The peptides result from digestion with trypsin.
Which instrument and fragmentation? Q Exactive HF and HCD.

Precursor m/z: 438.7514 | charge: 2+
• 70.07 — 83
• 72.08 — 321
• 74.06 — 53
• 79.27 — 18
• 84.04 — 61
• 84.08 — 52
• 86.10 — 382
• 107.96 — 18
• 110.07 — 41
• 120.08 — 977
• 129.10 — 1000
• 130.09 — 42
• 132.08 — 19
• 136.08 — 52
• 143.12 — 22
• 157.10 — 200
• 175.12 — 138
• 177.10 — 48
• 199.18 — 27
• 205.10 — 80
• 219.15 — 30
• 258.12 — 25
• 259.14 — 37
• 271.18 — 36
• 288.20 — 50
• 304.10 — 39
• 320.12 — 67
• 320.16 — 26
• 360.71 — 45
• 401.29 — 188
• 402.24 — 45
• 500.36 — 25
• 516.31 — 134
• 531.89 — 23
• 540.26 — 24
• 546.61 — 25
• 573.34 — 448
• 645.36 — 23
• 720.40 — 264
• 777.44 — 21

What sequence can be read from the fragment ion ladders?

The precursor appears at m/z 438.7514 with charge 2+; its neutral mass is 875.488 Da.

y ladder, read from the C-terminal end, beginning with water plus a proton (19.018):
y1 175.12: +156.10 = R
y2 288.20: +113.08 = L/I
y3 401.29: +113.09 = L/I
y4 516.31: +115.02 = D
y5 573.34: +57.03 = G
y6 720.40: +147.06 = F
Remainder from the last y ion to MH+: 156.10 = a gap consistent with R, or G + V

Together the steps give <156.10>FGDLLR, with each open stretch written as its mass. Read L as L or I.

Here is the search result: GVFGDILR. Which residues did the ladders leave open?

156.10 = GV (calculated 156.090)
The whole peptide comes to 875.487 Da, against 875.488 measured.

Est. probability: 99%
Labelled peaks: 175.12 is y1 | 288.20 is y2 | 401.29 is y3 | 516.31 is y4 | 573.34 is y5 | 720.40 is y6 | 360.71 is y6^2+ | 157.10 is b2 | 271.18 is y2-17 | 129.10 is a2 | 177.10 is int. FG-28 | 205.10 is int. FG | 320.12 is int. FGD | 72.08 is V immonium | 86.10 is L/I immonium | 120.08 is F immonium